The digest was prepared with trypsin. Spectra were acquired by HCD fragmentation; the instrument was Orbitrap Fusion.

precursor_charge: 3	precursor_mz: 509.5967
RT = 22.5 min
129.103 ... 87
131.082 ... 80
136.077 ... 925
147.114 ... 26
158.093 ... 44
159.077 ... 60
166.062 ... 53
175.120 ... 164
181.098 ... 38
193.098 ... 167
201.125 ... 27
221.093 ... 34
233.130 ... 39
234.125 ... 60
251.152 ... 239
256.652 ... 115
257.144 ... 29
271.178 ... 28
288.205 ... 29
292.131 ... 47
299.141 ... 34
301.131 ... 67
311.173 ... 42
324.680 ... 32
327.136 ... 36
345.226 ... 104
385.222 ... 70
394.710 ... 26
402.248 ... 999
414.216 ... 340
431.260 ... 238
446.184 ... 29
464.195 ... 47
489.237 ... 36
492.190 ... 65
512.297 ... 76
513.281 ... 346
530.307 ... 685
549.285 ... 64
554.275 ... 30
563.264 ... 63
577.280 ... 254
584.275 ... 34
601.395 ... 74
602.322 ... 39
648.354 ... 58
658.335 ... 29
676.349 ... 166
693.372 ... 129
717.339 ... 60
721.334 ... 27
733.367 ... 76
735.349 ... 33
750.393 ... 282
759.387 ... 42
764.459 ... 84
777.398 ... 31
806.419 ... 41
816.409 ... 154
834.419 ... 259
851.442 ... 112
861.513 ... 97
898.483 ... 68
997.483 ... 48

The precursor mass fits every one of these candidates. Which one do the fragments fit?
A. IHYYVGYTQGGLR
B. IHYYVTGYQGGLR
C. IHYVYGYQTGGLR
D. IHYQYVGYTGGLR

Option B. Totals of matched b and y ions: 13 for A, 15 for B, 12 for C and 7 for D.

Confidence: confident, 99%
Assignments: 131.082: int TG-CO, 136.077: imm Y, 158.093: y1-NH3, 159.077: int TG, 175.120: y1, 193.098: int GY-CO, 201.125: int VT, 221.093: int GY, 251.152: b2, 257.144: y5-NH3(2+), 271.178: y2-NH3, 288.205: y2, 292.131: int YQ, 299.141: int YY-CO, 301.131: int HY, 327.136: int YY, 345.226: y3, 385.222: y4-NH3, 402.248: y4, 414.216: b3, 464.195: int HYY, 513.281: y5-NH3, 530.307: y5, 549.285: a4, 554.275: b9-H2O(2+), 563.264: int HYYV, 577.280: b4, 648.354: a5, 658.335: b5-H2O, 676.349: b5, 693.372: y6, 733.367: y7-NH3, 750.393: y7, 759.387: b6-H2O, 777.398: b6, 806.419: a7, 816.409: b7-H2O, 834.419: b7, 851.442: y8, 997.483: b8